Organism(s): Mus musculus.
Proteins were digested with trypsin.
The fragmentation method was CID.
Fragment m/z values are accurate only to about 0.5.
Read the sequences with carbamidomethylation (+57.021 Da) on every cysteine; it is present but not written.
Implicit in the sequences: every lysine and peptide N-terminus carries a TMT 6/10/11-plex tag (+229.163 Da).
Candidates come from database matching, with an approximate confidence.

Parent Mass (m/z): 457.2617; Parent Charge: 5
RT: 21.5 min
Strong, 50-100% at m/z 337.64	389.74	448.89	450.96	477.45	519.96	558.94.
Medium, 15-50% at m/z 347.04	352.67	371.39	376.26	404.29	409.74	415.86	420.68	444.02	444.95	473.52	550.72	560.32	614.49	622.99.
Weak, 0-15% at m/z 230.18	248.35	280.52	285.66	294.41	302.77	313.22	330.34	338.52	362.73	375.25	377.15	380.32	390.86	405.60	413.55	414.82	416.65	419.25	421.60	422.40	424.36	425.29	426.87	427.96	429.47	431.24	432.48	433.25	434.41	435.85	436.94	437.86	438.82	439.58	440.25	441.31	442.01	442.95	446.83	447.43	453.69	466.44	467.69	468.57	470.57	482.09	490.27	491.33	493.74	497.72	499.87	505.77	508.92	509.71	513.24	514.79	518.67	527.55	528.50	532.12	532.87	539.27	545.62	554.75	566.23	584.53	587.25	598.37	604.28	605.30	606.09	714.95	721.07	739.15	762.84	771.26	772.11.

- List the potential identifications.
  KPGCHQYVIHNNK
Confidence in the match: 0.98

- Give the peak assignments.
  {"b1^2": 294.41, "y3^2": 302.77, "b3^2 or y4^2": 371.39, "y1": 376.26, "y1 isotope": 377.15, "b6^3": 389.74, "y8^3": 415.86, "y5^2": 427.96, "y6^2": 477.45, "y2": 490.27, "y2 isotope": 491.33, "y10^3 or b9^3": 514.79, "b5^2": 519.96, "y7^2": 558.94, "b10^3": 560.32, "y12^3": 566.23, "y3": 604.28, "y3 isotope": 605.30, "y8^2": 622.99, "y10^2 or b9^2": 771.26}

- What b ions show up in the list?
  b1, b5, b6 and b10.

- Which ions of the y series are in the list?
  y1, y2, y3, y5, y6, y7, y8 and y12.